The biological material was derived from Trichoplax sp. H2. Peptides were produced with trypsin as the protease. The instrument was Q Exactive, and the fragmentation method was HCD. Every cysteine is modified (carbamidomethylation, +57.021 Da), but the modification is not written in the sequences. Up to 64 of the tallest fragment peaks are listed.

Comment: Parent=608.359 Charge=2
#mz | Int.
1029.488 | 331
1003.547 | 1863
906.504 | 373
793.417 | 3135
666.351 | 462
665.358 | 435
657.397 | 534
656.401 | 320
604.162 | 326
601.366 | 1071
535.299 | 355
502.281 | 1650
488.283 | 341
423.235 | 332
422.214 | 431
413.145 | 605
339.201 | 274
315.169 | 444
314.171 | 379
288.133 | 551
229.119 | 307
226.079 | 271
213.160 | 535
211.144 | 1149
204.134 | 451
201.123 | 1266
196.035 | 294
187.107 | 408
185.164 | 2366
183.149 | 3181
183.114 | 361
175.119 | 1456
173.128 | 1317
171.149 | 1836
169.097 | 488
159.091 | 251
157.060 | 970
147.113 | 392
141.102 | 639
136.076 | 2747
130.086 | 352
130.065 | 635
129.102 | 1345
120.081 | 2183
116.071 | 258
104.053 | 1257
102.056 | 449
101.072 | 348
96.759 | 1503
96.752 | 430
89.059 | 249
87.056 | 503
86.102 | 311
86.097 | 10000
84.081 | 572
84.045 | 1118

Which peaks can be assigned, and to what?
175.119 is y(1); 423.235 is y(3); 665.358 is y(5); 793.417 is y(6); 906.504 is y(7); 1003.547 is y(8); 502.281 is y(8)^2; 213.160 is b(2); 185.164 is a(2); 183.149 is internal PI-28; 211.144 is internal PI; 339.201 is internal PIQ; 84.045 is immonium E-18; 86.097 is immonium L/I; 101.072 is immonium Q; 102.056 is immonium E; 120.081 is immonium F

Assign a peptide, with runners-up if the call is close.
IVPIQELFTR - 99%